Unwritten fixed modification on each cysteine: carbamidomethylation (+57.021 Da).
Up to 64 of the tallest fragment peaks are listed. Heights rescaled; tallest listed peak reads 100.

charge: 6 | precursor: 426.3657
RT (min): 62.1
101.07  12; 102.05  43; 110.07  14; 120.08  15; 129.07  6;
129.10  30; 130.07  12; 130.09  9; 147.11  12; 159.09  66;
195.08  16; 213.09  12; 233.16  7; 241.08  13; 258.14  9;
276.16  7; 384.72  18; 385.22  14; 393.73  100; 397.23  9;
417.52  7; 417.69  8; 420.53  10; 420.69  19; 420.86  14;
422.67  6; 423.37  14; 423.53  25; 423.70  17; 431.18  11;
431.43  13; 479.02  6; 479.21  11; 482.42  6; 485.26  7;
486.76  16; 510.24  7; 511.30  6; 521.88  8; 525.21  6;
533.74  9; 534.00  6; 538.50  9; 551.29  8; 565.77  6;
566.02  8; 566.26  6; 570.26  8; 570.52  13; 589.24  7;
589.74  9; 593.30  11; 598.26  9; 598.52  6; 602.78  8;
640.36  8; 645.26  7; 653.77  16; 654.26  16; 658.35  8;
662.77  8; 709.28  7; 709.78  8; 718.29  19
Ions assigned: 101.07 a1, 102.05 imm(E), 110.07 imm(H), 129.10 y1-H2O, 130.09 y1-NH3, 147.11 y1, 159.09 imm(W), 241.08 b2-NH3, 258.14 y2-H2O, 276.16 y2, 384.72 y6-H2O(2+), 385.22 y6-NH3(2+), 393.73 y6(2+), 423.37 p-H2O(6+), 423.53 p-NH3(6+), 423.70 p-NH3(6+) iso1, 486.76 y7(2+), 533.74 b8(2+), 551.29 y8(2+), 589.24 b9-H2O(2+), 589.74 b9-NH3(2+), 598.26 b9(2+), 653.77 b10-H2O(2+), 654.26 b10-NH3(2+), 662.77 b10(2+), 718.29 b11-NH3(2+)
Peptide call: QEEEHEQREEQEWPRKEEK (probable, 90%)
Mods: none; Theoretical neutral mass: 2552.1528 Da; Error: -0.9 ppm; Matched intensity: 61%; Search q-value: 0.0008; Order not shown by the fragments: Q1-R8, P14-E17

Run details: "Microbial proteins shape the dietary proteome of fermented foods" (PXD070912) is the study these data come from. Recorded for this sample: material: tempeh; extract: SDS lysate, S-Trap tryptic peptides. The peptides result from digestion with trypsin. Fragmentation: HCD; instrument: Orbitrap Exploris 480.